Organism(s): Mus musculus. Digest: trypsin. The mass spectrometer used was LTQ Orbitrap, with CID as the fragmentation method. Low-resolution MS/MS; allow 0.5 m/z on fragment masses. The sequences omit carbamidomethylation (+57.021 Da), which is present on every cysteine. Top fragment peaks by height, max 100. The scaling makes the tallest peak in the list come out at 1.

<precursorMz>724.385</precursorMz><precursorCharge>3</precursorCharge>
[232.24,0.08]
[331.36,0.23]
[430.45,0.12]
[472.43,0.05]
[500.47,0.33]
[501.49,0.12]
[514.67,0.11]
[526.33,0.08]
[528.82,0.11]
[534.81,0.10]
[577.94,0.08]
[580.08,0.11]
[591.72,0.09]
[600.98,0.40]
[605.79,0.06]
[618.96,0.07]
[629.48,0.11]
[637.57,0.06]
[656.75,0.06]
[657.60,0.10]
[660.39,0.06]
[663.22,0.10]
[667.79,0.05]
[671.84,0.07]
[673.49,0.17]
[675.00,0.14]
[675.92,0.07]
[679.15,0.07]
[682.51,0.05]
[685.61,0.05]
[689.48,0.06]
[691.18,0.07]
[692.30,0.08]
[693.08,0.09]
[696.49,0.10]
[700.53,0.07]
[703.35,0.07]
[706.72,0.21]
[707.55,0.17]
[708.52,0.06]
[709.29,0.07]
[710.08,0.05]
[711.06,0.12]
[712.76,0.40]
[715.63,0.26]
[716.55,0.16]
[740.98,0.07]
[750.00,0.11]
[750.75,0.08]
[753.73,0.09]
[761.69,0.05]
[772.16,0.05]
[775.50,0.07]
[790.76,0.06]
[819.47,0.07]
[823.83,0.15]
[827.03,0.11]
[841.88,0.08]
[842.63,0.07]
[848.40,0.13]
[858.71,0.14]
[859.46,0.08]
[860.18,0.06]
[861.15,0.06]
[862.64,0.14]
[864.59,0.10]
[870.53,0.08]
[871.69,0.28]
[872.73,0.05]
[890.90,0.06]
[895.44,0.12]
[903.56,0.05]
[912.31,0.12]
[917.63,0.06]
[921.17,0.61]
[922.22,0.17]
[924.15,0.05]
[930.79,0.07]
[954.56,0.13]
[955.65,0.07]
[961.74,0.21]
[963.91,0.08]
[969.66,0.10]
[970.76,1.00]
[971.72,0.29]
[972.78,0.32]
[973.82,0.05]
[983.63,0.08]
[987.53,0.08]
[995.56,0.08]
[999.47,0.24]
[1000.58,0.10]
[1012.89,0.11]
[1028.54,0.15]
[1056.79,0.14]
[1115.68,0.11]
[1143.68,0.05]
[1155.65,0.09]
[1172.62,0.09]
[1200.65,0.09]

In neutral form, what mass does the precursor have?
2170.133 Da, obtained as 3 × (m/z − 1.00728).

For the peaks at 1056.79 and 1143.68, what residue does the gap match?
The gap is 86.89, which matches serine (S), residue mass 87.03.

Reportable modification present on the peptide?
Nope.

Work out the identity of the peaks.
232.24 -> y2 +GR; 331.36 -> y3 +V; 430.45 -> y4 +V; 629.48 -> y6 +QA; 500.47 -> y9++ +PWS; 1056.79 -> y10 +G; 528.82 -> y10++; 1143.68 -> y11 +S; 1200.65 -> y12 +G; 600.98 -> y12++; 657.60 -> y13++ +I; 693.08 -> y14++ +A; 750.00 -> y15++ +N; 823.83 -> y16++ +F; 972.78 -> y19++ +VQA; 526.33 -> b5; 673.49 -> b6 +F; 858.71 -> b8 +NA; 1028.54 -> b10 +IG; 1115.68 -> b11 +S; 1172.62 -> b12 +G; 772.16 -> b15++ +PWS; 871.69 -> b17++ +QA; 921.17 -> b18++ +V; 970.76 -> b19++ +V; 954.56 -> b9-NH3; 862.64 -> b17-H2O++; 912.31 -> b18-H2O++; 961.74 -> b19-H2O++; 999.47 -> b20++ or y9; 955.65 -> b9-NH3 isotope

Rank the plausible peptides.
VQVQAFNAIGSGPWSQAVVGR (confidence 99%)

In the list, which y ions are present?
y2, y3, y4, y6, y9, y10, y11, y12, y13, y14, y15, y16 and y19.